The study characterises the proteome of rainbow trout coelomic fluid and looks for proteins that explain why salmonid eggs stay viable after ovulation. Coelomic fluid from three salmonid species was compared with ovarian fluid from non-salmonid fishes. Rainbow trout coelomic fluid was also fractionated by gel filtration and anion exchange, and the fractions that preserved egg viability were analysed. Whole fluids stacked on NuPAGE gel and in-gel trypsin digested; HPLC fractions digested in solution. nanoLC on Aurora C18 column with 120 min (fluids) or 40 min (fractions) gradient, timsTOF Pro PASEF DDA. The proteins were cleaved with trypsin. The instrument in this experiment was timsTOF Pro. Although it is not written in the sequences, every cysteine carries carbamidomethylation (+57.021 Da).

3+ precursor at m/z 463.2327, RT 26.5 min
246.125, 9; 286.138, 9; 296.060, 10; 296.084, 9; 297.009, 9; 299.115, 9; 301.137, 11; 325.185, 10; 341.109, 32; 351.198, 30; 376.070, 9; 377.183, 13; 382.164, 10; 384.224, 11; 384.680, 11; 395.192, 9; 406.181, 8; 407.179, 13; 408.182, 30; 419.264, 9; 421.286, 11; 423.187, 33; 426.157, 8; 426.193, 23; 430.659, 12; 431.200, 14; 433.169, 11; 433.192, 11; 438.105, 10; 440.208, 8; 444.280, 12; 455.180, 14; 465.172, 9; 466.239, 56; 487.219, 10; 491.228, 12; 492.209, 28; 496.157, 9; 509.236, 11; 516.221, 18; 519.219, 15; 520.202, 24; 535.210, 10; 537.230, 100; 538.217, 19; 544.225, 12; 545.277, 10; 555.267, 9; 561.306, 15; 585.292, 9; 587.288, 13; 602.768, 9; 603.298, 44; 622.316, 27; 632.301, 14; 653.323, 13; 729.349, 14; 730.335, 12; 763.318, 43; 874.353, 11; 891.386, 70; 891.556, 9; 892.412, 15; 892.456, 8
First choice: GALVGVQCHYQR 0.90
Intensity explained: 19%
Bond coverage: 4 of 11
Peaks accounted for:
y3: 466.239
y4: 603.298
y5(2+): 382.164
y6: 891.386
y6-17: 874.353
y7-17(2+): 487.219
VGVQ internal: 384.224